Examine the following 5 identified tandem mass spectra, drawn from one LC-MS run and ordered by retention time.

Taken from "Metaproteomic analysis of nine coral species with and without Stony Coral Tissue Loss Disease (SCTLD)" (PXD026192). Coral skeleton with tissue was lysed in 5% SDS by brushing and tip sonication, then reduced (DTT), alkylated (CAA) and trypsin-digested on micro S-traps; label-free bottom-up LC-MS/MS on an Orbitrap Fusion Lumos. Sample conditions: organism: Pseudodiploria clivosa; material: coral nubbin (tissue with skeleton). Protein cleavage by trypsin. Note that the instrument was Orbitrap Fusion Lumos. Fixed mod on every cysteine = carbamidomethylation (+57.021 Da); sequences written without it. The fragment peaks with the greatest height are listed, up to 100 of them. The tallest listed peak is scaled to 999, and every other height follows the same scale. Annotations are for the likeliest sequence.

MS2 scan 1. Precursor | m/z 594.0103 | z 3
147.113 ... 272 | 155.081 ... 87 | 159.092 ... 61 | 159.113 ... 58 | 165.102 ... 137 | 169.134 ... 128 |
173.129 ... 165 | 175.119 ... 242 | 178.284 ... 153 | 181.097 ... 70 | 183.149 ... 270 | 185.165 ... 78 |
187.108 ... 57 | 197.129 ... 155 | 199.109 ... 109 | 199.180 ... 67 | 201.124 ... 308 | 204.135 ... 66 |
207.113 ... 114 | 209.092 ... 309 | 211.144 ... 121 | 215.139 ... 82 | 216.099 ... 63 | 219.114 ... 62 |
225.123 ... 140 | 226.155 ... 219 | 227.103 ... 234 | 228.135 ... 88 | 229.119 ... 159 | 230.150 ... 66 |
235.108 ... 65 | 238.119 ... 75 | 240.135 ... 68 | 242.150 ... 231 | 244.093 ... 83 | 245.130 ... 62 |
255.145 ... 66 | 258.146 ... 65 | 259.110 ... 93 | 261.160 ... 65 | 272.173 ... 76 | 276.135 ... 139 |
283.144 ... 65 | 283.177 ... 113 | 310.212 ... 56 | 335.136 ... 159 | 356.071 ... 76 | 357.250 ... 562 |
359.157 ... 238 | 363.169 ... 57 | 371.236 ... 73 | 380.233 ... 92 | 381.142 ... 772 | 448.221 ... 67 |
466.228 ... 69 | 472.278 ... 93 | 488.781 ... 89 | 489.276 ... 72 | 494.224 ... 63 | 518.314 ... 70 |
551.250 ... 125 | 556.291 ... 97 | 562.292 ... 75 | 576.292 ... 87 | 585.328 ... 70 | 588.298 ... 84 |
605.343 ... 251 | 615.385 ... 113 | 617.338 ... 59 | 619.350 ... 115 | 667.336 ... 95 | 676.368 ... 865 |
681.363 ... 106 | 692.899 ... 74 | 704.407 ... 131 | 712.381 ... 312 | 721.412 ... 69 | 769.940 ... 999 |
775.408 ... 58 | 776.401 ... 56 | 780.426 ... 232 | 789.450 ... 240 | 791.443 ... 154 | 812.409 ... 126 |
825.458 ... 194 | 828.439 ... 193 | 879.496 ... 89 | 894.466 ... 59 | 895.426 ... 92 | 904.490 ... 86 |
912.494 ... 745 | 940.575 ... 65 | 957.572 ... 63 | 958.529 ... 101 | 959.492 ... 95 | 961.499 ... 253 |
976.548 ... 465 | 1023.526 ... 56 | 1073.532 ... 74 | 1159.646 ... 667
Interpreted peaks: y1+ +R at 175.12, y2+ +P at 272.17, y3+ +V at 371.24, y4+ +F at 518.31, y5+ +S at 605.34, y6+ +V at 704.41, y7+ +S at 791.44, y11+ at 1159.65, y13++ +PK at 692.90, y14++ +G at 721.41, y15++ +P at 769.94, b2+ +LQ at 242.15, y2-NH3+ at 255.15, y16-NH3++ at 825.46, b2-NH3+ at 225.12, int. GPK at 283.18, int. PGPK at 380.23
Top hit: LQPGPKPGTISVSFVPR
Estimated probability: 99%
Chemical formula: C82H134N22O22
Precursor error: +2.7 ppm
Intensity explained: 23%

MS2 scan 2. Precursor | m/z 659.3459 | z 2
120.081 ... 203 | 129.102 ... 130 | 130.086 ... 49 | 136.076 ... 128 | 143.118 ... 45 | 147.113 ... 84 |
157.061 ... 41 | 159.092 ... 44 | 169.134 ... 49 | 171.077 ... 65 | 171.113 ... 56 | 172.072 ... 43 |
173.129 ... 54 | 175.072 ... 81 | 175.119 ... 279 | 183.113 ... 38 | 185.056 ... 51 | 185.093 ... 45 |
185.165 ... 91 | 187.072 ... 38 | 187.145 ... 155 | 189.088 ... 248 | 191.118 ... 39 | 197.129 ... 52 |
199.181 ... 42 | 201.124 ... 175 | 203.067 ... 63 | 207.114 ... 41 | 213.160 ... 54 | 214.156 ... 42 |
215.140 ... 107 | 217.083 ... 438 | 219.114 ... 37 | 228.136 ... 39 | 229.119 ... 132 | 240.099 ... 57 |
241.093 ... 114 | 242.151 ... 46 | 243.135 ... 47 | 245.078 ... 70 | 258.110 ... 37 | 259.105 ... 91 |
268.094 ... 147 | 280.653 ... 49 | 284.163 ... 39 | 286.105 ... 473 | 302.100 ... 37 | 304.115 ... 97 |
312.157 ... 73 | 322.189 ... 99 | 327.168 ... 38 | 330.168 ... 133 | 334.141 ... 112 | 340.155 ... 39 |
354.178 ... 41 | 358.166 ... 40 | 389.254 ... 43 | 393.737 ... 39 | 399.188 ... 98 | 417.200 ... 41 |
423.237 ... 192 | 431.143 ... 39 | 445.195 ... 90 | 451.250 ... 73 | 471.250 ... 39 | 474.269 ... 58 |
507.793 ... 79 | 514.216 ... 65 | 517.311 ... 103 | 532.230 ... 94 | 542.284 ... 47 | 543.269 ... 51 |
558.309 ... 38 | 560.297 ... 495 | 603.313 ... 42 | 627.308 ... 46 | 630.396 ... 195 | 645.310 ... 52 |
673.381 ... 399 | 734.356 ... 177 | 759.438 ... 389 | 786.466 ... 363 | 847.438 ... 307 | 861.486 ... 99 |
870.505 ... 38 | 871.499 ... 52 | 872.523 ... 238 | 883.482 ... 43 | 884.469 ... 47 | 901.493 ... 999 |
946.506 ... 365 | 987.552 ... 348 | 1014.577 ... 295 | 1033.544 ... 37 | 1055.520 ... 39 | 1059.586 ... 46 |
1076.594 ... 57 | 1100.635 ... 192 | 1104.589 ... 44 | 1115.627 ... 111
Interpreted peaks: y1+ +R at 175.12, y4+ +ALD at 474.27, y5+ +E at 603.31, y6+ +M at 734.36, y7+ +I at 847.44, y8+ +V at 946.51, y9+ +I at 1059.59, b2+ +GN at 172.07, b3+ +S at 259.11, b3-H2O+ at 241.09, b4-H2O+ at 354.18
Top hit: GNSIVIMEALDR
Estimated probability: 90%
Chemical formula: C55H96N16O19S
Precursor error: +1.1 ppm
Intensity explained: 13%

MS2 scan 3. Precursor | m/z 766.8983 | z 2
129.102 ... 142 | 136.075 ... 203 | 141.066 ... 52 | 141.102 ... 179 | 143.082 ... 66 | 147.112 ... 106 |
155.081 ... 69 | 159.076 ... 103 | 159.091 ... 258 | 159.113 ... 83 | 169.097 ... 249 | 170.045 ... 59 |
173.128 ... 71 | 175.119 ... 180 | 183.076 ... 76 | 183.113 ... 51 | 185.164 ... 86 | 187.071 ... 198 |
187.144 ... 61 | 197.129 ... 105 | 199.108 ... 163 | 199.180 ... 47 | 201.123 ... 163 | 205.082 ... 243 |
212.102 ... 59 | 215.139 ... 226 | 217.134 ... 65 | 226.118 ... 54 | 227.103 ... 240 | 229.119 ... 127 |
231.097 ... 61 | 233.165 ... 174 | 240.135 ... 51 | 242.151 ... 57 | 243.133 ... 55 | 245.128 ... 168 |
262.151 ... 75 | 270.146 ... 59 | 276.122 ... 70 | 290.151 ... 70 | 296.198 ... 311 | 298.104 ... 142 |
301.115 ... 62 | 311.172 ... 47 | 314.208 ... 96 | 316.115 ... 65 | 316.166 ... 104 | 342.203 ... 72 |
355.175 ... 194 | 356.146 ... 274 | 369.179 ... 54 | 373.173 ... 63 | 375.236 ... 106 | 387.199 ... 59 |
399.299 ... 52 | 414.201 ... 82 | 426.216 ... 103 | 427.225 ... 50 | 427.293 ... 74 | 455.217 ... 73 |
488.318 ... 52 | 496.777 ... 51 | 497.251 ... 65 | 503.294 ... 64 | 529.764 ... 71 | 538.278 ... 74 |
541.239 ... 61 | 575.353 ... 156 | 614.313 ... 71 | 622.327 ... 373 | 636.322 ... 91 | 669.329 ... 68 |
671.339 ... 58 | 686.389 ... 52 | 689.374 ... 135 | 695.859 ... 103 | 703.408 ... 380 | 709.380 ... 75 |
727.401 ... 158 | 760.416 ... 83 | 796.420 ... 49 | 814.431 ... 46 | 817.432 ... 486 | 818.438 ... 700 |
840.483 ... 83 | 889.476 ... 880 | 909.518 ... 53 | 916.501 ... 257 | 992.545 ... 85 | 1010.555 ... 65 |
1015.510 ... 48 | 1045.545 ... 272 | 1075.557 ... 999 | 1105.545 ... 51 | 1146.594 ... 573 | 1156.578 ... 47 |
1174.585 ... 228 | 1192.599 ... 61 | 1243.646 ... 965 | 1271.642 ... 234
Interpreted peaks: y1+ +R at 175.12, y2+ +S at 262.15, y3+ +L at 375.24, y4+ +I at 488.32, y5+ +S at 575.35, y6+ +Q at 703.41, y7+ +D at 818.44, y8+ +A at 889.48, y9+ +W at 1075.56, y9++ at 538.28, y10+ +A at 1146.59, y11+ +P at 1243.65, y11++ at 622.33, y12++ +F at 695.86, b2+ +AA at 143.08, b3+ +F at 290.15, b4+ +P at 387.20, b12+ at 1271.64, y2-NH3+ at 245.13, y6-NH3+ at 686.39, y9-NH3++ at 529.76, int. PA-CO at 141.10, int. AD-CO at 159.08, int. PA at 169.10, int. SI-CO at 173.13, int. SI-H2O at 183.11, int. AD at 187.07, int. SI at 201.12, int. SIL-H2O at 296.20, int. SIL at 314.21, int. AFP at 316.17, int. PAW at 355.18, int. PAWA at 426.22, int. PAWAD at 541.24, immonium W at 159.09
Top hit: AAFPAWADQSILSR
Estimated probability: 99%
Chemical formula: C70H105N19O20
Precursor error: +2.4 ppm
Intensity explained: 56%

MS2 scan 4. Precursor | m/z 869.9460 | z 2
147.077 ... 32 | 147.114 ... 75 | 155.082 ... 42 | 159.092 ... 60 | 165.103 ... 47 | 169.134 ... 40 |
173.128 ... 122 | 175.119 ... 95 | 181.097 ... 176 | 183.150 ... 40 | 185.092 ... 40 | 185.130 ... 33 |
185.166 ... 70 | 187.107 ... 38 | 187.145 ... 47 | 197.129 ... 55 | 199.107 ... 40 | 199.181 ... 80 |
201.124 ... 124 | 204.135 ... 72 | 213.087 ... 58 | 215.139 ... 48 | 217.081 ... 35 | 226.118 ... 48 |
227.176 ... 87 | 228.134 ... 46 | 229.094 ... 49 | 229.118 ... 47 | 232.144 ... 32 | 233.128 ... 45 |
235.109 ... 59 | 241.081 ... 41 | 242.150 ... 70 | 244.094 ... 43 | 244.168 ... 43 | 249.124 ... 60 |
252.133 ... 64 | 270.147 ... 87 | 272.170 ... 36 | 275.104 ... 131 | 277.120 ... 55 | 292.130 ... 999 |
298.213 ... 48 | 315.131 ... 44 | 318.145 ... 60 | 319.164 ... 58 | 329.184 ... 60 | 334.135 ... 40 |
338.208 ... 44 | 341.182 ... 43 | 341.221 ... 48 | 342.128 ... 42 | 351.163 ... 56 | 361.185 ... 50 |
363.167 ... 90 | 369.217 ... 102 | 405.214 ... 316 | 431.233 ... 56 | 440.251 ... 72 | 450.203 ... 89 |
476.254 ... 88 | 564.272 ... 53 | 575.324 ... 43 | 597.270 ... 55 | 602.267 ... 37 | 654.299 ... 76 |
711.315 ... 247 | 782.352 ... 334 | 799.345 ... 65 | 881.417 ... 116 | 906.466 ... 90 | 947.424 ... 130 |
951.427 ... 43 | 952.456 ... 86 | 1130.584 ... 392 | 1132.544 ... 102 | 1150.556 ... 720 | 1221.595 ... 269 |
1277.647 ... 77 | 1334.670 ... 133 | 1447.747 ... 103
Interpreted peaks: y1+ +K at 147.11, y2+ +G at 204.14, y3+ +D at 319.16, y4+ +M at 450.20, y5+ +F at 597.27, y6+ +G at 654.30, y7+ +G at 711.32, y8+ +A at 782.35, y9+ +V at 881.42, y10+ +A at 952.46, y12+ +PT at 1150.56, y13+ +A at 1221.60, y14+ +L at 1334.67, y15+ +I at 1447.75, b2+ +YQ at 292.13, b3+ +I at 405.21, y2-NH3+ at 187.11, y12-H2O+ at 1132.54, b2-NH3+ at 275.10, int. PT-H2O at 181.10, int. LA at 185.13, int. PT at 199.11, int. IL-CO at 199.18, int. IL at 227.18, int. VAG at 228.13, int. QI at 242.15, int. APT-H2O at 252.13, int. APT at 270.15, int. ILA at 298.21, int. APTA at 341.18, int. PTAV at 369.22, int. PTAVA at 440.25
Top hit: YQILAPTAVAGGFMDGK
Estimated probability: 99%
Chemical formula: C79H123N19O23S
Precursor error: +0.8 ppm
Intensity explained: 61%

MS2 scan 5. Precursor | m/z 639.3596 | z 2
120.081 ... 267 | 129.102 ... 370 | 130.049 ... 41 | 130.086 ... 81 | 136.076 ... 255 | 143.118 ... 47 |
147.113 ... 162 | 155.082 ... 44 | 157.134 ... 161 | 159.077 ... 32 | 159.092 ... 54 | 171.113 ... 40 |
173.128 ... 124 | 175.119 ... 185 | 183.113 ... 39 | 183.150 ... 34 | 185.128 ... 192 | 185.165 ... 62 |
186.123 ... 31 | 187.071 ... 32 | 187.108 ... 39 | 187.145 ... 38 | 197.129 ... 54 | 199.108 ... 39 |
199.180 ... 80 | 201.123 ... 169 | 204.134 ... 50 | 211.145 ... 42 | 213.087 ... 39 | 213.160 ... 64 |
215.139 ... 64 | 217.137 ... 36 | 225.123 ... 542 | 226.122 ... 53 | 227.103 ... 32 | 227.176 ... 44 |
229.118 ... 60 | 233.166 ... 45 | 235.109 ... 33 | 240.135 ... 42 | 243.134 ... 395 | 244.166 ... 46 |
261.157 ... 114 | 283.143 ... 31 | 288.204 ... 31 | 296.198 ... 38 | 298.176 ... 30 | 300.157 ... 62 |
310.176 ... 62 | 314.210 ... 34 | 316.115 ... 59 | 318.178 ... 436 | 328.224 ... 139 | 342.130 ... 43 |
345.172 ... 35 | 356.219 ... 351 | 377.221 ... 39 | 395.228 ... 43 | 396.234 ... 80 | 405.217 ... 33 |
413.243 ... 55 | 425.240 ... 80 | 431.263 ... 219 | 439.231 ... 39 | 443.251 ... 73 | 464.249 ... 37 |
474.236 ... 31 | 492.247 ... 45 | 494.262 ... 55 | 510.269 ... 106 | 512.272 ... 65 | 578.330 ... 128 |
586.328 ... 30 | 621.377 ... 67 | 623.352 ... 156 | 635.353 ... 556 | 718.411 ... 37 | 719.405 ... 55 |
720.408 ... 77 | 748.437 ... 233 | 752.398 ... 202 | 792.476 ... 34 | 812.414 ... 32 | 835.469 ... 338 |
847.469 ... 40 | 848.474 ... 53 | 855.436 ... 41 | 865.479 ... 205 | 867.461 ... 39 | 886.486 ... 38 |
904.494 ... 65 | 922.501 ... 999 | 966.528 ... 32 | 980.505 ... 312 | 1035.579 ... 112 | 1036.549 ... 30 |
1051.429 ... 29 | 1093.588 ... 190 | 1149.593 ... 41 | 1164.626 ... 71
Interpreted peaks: y1+ +K at 147.11, y2+ +G at 204.13, y3+ +G at 261.16, y4+ +G at 318.18, y5+ +I at 431.26, y6+ +F at 578.33, y7+ +G at 635.35, y8+ +L at 748.44, y9+ +S at 835.47, y10+ +S at 922.50, y11+ +I at 1035.58, b1+ +[+42.0106]-S at 130.05, b2+ +L at 243.13, b3+ +I at 356.22, b4+ +S at 443.25, y1-H2O+ at 129.10, y1-NH3+ at 130.09, y2-H2O+ at 186.12, y2-NH3+ at 187.11, y10-H2O+ at 904.49, b2-H2O+ at 225.12, b4-H2O+ at 425.24, b5-H2O+ at 512.27, a2+ at 215.14, a3+ at 328.22, int. LG-CO at 143.12, int. LG at 171.11, int. IS-CO at 173.13, int. IS-H2O at 183.11, int. LI-CO at 199.18, int. IS at 201.12, int. LI at 227.18, int. LIS-H2O at 296.20, int. LIS at 314.21, int. SLGF at 405.22, immonium F at 120.08
Top hit: [+42.0106]-SLISSLGFIGGGK
Estimated probability: 99%
Chemical formula: C58H96N14O18
Precursor error: +1.5 ppm
Intensity explained: 60%